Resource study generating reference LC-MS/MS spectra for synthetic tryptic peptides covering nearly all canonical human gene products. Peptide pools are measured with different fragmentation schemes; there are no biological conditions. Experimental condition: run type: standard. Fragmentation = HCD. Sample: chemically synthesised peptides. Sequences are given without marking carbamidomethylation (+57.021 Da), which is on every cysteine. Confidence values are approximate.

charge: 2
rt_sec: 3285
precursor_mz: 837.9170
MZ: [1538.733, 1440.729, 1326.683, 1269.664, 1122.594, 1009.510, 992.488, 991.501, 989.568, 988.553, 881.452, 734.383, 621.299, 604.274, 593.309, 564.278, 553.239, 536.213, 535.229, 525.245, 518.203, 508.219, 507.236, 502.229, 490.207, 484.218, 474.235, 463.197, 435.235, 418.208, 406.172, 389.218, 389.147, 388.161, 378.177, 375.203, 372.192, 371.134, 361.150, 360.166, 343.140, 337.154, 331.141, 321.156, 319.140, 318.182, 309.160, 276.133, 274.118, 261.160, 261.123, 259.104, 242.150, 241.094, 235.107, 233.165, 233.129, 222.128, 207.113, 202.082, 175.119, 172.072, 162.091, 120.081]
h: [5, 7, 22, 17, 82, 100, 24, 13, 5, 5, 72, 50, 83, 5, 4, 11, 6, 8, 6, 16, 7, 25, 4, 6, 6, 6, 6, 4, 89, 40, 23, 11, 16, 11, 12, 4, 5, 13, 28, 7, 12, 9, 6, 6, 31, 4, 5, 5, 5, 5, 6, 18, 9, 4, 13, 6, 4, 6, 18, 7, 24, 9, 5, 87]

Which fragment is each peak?
y1 +R (175.119); y3 +PY (435.235); y4 +E (564.278); y5 +G (621.299); y6 +L (734.383); y7 +F (881.452); y8 +Q (1009.510); y9 +I (1122.594); y10 +F (1269.664); y11 +G (1326.683); y12 +N (1440.729); b2 +FS (235.107); b4 +NG (406.172); b5 +F (553.239); y3-NH3 (418.208); y5-NH3 (604.274); y8-H2O (991.501); y8-NH3 (992.488); b3-H2O (331.141); b4-H2O (388.161); b4-NH3 (389.147); b5-H2O (535.229); b5-NH3 (536.213); a2 (207.113); a3 (321.156); a4 (378.177); a5 (525.245); int. NG (172.072); int. SN (202.082); int. PY-CO (233.129); int. FI-CO (233.165); int. SNG-H2O (241.094); int. IQ (242.150); int. SNG (259.104); int. PY (261.123); int. FI (261.160); int. QF (276.133); int. GFI (318.182); int. NGF (319.140); int. FIQ (389.218); immonium F (120.081)

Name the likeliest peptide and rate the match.
- FSNGFIQFLGEPYR	0.99

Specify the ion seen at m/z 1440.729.
The peak at m/z 1440.729 is assigned to y12, which represents the last 12 residues (NGFIQFLGEPYR), charge 1+.

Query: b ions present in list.
b2, b4 and b5.